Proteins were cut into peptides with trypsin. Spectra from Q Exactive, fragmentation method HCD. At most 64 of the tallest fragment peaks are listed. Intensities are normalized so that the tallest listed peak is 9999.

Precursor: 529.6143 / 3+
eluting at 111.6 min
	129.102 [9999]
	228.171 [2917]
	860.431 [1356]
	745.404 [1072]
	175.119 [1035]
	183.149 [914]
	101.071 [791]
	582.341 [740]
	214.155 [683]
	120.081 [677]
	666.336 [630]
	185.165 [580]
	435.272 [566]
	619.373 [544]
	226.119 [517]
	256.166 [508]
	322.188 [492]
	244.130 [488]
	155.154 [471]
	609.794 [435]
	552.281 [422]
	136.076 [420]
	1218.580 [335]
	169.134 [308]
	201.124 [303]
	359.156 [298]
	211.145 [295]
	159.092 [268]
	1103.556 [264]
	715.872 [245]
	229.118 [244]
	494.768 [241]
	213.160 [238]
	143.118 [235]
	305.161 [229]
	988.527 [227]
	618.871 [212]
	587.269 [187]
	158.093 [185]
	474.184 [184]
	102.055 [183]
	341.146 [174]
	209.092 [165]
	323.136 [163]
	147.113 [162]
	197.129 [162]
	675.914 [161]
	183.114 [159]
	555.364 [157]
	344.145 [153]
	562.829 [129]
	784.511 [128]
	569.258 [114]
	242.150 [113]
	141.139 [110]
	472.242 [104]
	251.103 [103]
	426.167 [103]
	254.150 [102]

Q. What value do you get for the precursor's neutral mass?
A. In daltons, 1585.821, from (m/z − 1.00728) × 3.

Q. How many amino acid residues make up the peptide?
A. It contains 12 residues.

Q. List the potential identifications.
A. [+57.0215]-VVLDDKDYFLFR
Confidence: very likely

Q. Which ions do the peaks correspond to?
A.
  175.119 y1
  322.188 y2
  435.272 y3
  582.341 y4
  745.404 y5
  860.431 y6
  988.527 y7
  494.768 y7^2
  1103.556 y8
  552.281 y8^2
  1218.580 y9
  609.794 y9^2
  666.336 y10^2
  715.872 y11^2
  256.166 b2
  158.093 y1-17
  305.161 y2-17
  129.102 a1
  228.171 a2
  185.165 int VL-28
  201.124 int LD-28
  213.160 int VL
  229.118 int LD
  244.130 int DK
  344.145 int LDD
  359.156 int DDK
  426.167 int DYF
  472.242 int LDDK
  474.184 int DDKD
  120.081 F immonium
  136.076 Y immonium

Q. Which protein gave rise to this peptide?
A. 10 kDa heat shock protein, mitochondrial (HSPE1, P61604), residues 81 to 92.

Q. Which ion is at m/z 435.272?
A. Ion y3 is the peak at m/z 435.272: the last 3 residues (LFR), charge 1+.